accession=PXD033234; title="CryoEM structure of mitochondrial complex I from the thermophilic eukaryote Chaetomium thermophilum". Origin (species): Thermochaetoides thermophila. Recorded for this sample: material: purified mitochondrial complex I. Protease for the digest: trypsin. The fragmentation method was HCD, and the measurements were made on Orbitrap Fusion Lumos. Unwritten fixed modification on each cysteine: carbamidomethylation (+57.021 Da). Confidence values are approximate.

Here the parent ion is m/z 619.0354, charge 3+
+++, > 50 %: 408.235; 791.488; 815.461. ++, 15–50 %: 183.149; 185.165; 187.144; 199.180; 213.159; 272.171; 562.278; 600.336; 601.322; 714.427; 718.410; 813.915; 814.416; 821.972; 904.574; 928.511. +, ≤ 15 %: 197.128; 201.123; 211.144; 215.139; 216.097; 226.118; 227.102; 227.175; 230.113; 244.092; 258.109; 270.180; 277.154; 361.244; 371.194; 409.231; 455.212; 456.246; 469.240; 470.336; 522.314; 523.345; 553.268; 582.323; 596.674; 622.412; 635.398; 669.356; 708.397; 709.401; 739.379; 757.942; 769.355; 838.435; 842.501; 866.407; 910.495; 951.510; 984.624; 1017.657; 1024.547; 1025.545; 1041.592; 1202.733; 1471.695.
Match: IVGASPQGQLIGVILHPR [very strong]
PTMs: none
Source protein: Probable endonuclease LCL3 (CTHT_0013430, G0S1F7)
Location: 243-260
Taxon: Chaetomium thermophilum
Order not fixed by the main ion series: I1-V2, P6-Q7, G8-Q9, G12-V13, P17-R18
Labelled peaks: a2 at 185.17; b2 at 213.16; int(GAS) at 216.10; b3 at 270.18; y2 at 272.17; y3 at 409.23; y4 at 522.31; y5 at 635.40; y13 2+ at 714.43; y14 2+ at 757.94; y7 at 791.49; y16 2+ at 821.97; b9 at 838.44; y8 at 904.57; y9 at 1017.66; y11 at 1202.73
Probable co-eluting peptide: TKAQSIIDALPGSNLLSK (3+, m/z 619.36): y7 at 718.41; y8 at 815.46; b9 at 928.51; b10 at 1041.59